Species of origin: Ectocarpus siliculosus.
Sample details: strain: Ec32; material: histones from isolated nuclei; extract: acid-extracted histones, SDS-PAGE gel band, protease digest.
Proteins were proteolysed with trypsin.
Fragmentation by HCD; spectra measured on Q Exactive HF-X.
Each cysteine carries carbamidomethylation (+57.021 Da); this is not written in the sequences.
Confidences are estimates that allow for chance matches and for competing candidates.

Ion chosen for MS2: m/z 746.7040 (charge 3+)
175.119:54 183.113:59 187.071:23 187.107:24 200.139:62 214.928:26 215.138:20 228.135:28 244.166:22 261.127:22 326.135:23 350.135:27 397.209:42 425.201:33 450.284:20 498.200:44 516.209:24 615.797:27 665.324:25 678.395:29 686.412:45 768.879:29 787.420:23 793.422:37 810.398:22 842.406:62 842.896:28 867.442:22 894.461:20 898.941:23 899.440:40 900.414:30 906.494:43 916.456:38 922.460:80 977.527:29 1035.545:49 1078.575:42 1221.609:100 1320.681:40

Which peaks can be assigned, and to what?
175.119 (y1+ +R); 450.284 (y3+ +FK); 678.395 (y5+ +EV); 793.422 (y6+ +D); 397.209 (y6++); 922.460 (y7+ +E); 1035.545 (y8+ +I); 1221.609 (y10+ +GE); 1320.681 (y11+ +V); 768.879 (y13++ +SE); 842.406 (y14++ +M[+15.9949]); 898.941 (y15++ +I); 228.135 (b2+ +QV); 810.398 (y14-CH4SO++); 326.135 (b3-NH3+); 425.201 (b4-NH3+); 900.414 (b8-H2O+); 200.139 (a2+); 187.071 (int. GE); 261.127 (int. IM[+15.9949]); 899.440 (y15++ isotope)

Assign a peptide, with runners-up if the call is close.
QVDVIM[+15.9949]SEVGEIEDEVFKR
Confidence: 0.99
Other contenders: none close

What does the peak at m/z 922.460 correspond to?
The peak at m/z 922.460 comes from y7+, that is, the last 7 residues (EDEVFKR), charge 1+.

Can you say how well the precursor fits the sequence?
The calculated m/z equals 746.7035; accordingly, the error equals +0.7 ppm.